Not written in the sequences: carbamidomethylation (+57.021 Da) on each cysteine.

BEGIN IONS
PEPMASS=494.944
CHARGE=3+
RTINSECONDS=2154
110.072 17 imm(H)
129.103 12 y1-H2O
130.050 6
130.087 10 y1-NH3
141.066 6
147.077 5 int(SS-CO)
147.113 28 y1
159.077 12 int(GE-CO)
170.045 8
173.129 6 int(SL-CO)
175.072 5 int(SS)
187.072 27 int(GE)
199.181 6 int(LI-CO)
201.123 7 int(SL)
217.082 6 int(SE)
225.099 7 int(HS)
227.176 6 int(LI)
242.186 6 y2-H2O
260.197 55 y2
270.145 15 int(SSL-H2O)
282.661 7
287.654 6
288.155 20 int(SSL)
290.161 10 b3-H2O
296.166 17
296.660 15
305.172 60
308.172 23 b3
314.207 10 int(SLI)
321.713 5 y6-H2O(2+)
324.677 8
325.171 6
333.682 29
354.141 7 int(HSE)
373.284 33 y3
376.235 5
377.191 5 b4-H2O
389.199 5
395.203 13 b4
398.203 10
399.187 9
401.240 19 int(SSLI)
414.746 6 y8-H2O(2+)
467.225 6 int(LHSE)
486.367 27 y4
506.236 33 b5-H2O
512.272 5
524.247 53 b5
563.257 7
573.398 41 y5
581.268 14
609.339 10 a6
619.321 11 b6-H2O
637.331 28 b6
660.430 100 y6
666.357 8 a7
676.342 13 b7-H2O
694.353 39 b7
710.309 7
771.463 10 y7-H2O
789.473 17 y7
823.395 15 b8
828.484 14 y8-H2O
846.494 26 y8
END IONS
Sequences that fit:
1. GLHSELGESSLILK, 0.99
Formula: C65H111N17O22 | Calculated monoisotopic mass: 1481.8090 Da | Backbone bonds with an ion: 11 of 13 | Residues whose order the peaks leave open: G1-H3

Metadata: Experimental condition: run type: standard. Fragmentation: HCD. The sample consists of synthetic peptides.